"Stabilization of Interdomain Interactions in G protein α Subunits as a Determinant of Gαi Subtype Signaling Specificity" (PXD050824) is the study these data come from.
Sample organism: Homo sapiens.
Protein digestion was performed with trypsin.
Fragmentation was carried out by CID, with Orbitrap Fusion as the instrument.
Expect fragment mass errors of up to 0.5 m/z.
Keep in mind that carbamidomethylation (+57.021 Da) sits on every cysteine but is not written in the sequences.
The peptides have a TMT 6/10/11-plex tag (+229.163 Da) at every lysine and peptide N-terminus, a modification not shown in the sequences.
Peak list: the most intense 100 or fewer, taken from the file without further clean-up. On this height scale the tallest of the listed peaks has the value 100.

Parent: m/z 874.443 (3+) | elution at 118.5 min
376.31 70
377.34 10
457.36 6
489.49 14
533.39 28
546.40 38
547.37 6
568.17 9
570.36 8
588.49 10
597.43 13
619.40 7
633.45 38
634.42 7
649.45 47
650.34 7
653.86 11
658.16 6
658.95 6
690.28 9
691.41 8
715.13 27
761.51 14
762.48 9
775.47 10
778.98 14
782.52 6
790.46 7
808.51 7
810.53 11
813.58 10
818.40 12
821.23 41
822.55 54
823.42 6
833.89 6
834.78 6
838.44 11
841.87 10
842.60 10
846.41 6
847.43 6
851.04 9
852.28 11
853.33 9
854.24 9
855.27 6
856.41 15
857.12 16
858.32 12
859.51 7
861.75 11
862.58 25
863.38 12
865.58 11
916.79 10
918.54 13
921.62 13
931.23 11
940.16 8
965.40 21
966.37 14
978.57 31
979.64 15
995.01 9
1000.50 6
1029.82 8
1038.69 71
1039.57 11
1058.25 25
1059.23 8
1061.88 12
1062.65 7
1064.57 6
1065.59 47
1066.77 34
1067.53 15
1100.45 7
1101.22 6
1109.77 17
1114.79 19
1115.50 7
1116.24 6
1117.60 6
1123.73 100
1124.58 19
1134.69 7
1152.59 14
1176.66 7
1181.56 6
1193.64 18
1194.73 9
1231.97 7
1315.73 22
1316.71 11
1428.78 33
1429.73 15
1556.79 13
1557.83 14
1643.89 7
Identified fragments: y1 +K 376.31, y2 +I 489.49, y3 +G 546.40, y4 +S 633.45, y5 +Q 761.51, y6 +C 921.62, y7 +G 978.57, y9 +QS 1193.64, y9++ 597.43, y10++ +I 653.86, y14++ 916.79, b4 619.40, b6 +GN 790.46, b7 +Q 918.54, b9 +FS 1152.59, b10 +Y 1315.73, b11 +I 1428.78, b11++ 715.13, b13 +QS 1643.89, b13++ 822.55, b14++ +G 851.04, b15++ +C 931.23, b16++ +Q 995.01, b17++ +S 1038.69, b19++ +GI 1123.73, y9-NH3 1176.66, b10-H2O++ 649.45, b13-H2O++ 813.58, b18-H2O++ 1058.25, y8++ or b8++ 533.39, y12++ or b12++ 778.98, y8 or b8 1065.59, b19-H2O++ or y19-NH3++ 1114.79, y12 or b12 1556.79, y3 iso1 547.37, y4 iso1 634.42, y7 iso1 979.64, y9 iso1 1194.73, b10 iso1 1316.71, b11 iso1 1429.73
Peptide call: FGGQGNQFSYIQSGCQSGIK
Confidence in the match: confident
Modifications: only the fixed ones
Molecular formula: C109[13C]8H179N29[15N]2O35S
Monoisotopic mass: 2620.3110 Da
Matched intensity: 59%
Backbone bonds with an ion: 13 of 19
Protein match: Filaggrin-2 (FLG2, Q5D862)
Species: Homo sapiens
Neutral mass: 2620.307 Da